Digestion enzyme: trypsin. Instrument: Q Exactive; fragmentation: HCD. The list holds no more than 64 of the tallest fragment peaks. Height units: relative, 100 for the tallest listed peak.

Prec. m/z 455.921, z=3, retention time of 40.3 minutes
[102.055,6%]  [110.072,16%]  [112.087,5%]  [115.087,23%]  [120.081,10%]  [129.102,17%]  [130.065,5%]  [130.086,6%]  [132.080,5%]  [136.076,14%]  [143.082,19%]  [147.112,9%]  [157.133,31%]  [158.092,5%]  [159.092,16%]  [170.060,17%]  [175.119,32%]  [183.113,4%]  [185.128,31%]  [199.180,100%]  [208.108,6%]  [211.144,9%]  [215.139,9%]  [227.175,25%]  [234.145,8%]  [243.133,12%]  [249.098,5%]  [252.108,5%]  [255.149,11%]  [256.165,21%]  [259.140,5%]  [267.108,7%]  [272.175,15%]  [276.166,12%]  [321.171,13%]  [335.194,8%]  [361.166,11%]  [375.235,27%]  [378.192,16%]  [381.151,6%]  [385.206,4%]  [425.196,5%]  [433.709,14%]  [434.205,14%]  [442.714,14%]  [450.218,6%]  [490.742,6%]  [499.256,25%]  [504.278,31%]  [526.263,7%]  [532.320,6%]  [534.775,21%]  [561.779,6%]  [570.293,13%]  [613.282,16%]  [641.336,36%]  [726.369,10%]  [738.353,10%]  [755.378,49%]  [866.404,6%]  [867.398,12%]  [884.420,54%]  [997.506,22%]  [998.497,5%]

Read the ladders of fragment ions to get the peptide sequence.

The precursor m/z of 455.921 at charge 3+ translates to a neutral mass of 1364.741 Da.

y series from the C-terminal end, starting value H2O + H+ (19.018):
y1 175.119: +156.101 = R
y2 276.166: +101.047 = T
y3 375.235: +99.069 = V
y4 504.278: +129.043 = E
y5 641.336: +137.058 = H
y6 755.378: +114.042 = N
y7 884.420: +129.042 = E
y8 997.506: +113.086 = L/I
Subtracting the last y ion from MH+: 368.24 = a gap of unknown composition

From these steps alone: [368.24 Da]LENHEVTR. Any L could be I.

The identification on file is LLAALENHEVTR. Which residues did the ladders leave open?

368.24 Da is LLAA, whose residues add up to 368.242.
The whole peptide comes to 1364.741 Da, against 1364.741 measured.

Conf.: high, 99%
Peak labels: a2 at 199.180 | y7 at 884.420 | y6 at 755.378 | y5 at 641.336 | y1 at 175.119 | int LA at 185.128 | y4 at 504.278 | int LA-CO at 157.133 | y3 at 375.235 | y8++ at 499.256 | b2 at 227.175 | int AA-CO at 115.087 | y8 at 997.506 | int LAA at 256.165 | y9++ at 534.775 | int AA at 143.082 | y6++ at 378.192 | imm(H) at 110.072 | y7-NH3++ at 434.205 | y7-H2O++ at 433.709 | y7++ at 442.714 | y10++ at 570.293 | y5++ at 321.171 | int LE at 243.133 | y7-NH3 at 867.398 | y2 at 276.166 | y6-NH3 at 738.353 | int LE-CO at 215.139 | y9-NH3++ at 526.263 | int HE at 267.108 | y10-NH3++ at 561.779 | int ENH at 381.151 | y8-NH3++ at 490.742 | y7-H2O at 866.404 | imm(E) at 102.055 | int NH at 252.108 | y2-NH3 at 259.140 | imm(R-NH3) at 112.087 | y1-NH3 at 158.092 | int HE-H2O at 249.098 | int AALE at 385.206